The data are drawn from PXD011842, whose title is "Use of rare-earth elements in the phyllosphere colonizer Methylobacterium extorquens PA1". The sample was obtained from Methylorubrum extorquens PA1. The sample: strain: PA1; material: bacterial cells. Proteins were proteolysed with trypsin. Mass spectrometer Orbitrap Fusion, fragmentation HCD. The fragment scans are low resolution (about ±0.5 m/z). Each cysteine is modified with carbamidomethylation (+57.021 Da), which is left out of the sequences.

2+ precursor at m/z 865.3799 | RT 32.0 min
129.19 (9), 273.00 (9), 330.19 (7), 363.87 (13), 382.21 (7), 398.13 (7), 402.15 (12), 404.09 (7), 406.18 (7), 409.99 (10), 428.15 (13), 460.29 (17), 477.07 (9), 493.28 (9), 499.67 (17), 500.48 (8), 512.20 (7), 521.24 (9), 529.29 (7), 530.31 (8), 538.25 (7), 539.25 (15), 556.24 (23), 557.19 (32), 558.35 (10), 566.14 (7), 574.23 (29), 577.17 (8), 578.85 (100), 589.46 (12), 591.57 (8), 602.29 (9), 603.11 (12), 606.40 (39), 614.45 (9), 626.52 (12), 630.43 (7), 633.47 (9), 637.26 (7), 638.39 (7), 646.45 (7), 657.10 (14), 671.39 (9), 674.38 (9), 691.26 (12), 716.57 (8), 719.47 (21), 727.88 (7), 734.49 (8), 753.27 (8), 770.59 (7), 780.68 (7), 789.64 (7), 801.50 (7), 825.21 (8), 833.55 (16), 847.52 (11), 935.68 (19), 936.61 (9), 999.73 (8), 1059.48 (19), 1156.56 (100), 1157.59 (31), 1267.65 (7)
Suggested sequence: GDTGNEPPENLSDEAGK, strong, 90%
Modified residues: none
Elemental formula: C69H108N20O32
Mass error: +0.8 ppm
Bonds covered: 6 of 16
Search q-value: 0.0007
Neutral mass: 1728.745 Da
Ion assignments:
mz,ion
404.09,y4
606.40,y6
719.47,y7
833.55,y8
1059.48,y10
530.31,y10(2+)
1156.56,y11
578.85,y11(2+)
574.23,b6
671.39,b7
129.19,y1-18
1267.65,y12-18
770.59,y15-18(2+)
428.15,b5-17
556.24,b6-18
557.19,b6-17
558.35,b6-17 M+1
1157.59,y11 M+1